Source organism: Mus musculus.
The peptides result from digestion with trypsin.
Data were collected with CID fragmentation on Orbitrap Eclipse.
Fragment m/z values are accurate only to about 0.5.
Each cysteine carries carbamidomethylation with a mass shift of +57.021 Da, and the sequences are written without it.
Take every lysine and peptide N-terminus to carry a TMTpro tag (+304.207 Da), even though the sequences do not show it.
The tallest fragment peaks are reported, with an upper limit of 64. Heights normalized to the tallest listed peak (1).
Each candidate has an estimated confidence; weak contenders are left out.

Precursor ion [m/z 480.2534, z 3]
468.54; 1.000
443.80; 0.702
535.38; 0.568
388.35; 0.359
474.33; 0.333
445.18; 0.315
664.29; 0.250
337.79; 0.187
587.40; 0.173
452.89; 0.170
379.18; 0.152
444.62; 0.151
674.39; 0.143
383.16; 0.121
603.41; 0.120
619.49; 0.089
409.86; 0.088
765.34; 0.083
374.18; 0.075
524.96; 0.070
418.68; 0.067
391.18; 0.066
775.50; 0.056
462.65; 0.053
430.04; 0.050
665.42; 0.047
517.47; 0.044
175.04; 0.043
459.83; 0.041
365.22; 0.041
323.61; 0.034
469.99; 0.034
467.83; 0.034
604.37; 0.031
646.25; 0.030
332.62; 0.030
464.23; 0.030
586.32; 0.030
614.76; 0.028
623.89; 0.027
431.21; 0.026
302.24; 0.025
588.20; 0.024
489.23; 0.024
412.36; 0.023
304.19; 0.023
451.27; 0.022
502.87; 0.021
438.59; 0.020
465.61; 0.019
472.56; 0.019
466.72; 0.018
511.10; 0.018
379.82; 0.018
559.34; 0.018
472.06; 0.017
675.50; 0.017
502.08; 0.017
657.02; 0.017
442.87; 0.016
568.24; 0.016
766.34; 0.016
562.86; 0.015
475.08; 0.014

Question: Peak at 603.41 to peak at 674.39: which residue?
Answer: Between the peaks lies a gap of 70.98, matching alanine (A), for which the residue mass is 71.04.

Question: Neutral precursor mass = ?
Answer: The expression (m/z − 1.00728) × 3 evaluates to 1437.738 Da.

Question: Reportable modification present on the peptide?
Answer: No, none to report.

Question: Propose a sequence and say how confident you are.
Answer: IANATEGSSER - confident

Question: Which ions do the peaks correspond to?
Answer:
- 443.80: b6-H2O++
- 535.38: y5+
- 388.35: b5++
- 474.33: prec-H2O+++
- 664.29: y6+
- 337.79: b4++
- 452.89: b6++
- 379.18: b5-H2O++
- 674.39: b4+
- 383.16: y7++
- 603.41: b3+
- 409.86: y8-H2O++
- 765.34: y7+
- 524.96: b8++
- 418.68: y8++
- 391.18: y3+
- 775.50: b5+
- 665.42: y6+ isotope
- 175.04: y1+
- 604.37: b3+ isotope
- 646.25: y6-H2O+
- 332.62: y6++
- 586.32: b3-NH3+
- 304.19: y2+
- 675.50: b4+ isotope
- 766.34: y7+ isotope

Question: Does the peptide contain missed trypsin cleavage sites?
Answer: No missed sites.

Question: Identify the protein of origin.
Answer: Poly(rC)-binding protein 3 (Pcbp3, P57722), residues 329 to 339.

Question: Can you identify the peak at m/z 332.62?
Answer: mz=332.62; ion=y6++; description=the last 6 residues (EGSSER), charge 2+

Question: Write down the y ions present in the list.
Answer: y1, y2, y3, y5, y6, y7 and y8.